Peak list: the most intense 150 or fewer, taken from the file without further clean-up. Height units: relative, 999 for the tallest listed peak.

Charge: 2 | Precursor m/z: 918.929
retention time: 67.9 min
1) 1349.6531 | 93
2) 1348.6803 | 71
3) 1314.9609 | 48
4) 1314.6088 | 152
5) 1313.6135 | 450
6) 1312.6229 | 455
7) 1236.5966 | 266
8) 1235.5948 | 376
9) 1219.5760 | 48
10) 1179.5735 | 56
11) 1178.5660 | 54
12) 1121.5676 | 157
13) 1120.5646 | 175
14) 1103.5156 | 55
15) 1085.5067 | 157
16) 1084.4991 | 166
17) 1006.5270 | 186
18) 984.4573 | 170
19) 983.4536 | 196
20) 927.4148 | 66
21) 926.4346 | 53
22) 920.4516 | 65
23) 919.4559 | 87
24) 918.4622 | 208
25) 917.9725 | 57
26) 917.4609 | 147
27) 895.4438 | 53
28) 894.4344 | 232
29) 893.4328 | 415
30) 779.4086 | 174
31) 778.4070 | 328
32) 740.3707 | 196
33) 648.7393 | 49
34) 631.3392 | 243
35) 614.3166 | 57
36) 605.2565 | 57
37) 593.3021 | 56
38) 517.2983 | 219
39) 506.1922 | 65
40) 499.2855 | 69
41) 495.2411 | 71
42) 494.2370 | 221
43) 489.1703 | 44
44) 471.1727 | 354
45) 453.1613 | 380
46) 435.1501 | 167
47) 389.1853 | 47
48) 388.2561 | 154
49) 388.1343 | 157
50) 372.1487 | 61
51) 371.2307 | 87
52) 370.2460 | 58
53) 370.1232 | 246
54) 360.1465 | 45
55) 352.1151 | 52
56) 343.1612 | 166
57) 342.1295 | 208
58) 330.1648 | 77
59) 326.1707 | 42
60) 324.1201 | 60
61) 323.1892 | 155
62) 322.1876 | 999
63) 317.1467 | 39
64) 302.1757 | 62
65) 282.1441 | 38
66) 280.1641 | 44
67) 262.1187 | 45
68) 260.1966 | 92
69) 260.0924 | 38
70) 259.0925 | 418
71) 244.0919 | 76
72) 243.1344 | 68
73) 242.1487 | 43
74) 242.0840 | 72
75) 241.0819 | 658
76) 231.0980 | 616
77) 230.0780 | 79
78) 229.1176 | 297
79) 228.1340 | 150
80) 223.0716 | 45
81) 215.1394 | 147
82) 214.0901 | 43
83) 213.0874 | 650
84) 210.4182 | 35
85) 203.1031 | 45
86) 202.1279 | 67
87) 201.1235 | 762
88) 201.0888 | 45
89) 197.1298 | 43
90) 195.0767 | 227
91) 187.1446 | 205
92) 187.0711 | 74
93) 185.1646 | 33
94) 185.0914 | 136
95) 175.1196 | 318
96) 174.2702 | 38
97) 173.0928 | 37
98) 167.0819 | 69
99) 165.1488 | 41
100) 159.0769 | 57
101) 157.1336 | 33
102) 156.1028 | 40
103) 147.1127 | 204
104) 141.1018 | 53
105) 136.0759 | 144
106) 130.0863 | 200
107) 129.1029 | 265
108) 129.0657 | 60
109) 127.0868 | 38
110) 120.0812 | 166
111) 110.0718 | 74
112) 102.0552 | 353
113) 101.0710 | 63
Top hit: EEETLDNLDFNEQLK
Certainty: high
Modifications: none
Molecular formula: C78H121N19O32
Matched intensity: 43%
Cleavages seen: 13 of 14
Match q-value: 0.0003
Protein: Short-chain dehydrogenase (PTTT1_LOCUS43901, A0A8J9SCX4)
Taxon: Phaeodactylum tricornutum
Neutral mass: 1835.843 Da
Assignments:
Q immonium	101.0710
a1	102.0552
F immonium	120.0812
y1-H2O	129.1029
y1-NH3	130.0863
y1	147.1127
a2	231.0980
b2-H2O	241.0819
b2-H2O isotope	242.0840
b2	259.0925
y2	260.1966
int TLD	330.1648
int LDN	343.1612
b3-H2O	370.1232
y3-H2O	370.2460
y3-NH3	371.2307
int NEQ	372.1487
b3	388.1343
y3	388.2561
b4-H2O	471.1727
y4-H2O	499.2855
int DFNE	506.1922
y4	517.2983
y5-NH3	614.3166
y5	631.3392
y6	778.4070
y6 isotope	779.4086
y7	893.4328
y7 isotope	894.4344
y7 2nd isotope	895.4438
y8	1006.5270
y9	1120.5646
y9 isotope	1121.5676
y10	1235.5948
y10 isotope	1236.5966
y11	1348.6803

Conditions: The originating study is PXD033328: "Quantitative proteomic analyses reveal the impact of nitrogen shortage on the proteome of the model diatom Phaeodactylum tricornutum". The biological source of the sample is Phaeodactylum tricornutum. Sample details: strain: Pt1 CCMP2561; material: cells; time: 7 days. Enzyme used for proteolysis: trypsin. Instrument: Q Exactive HF; fragmentation: HCD.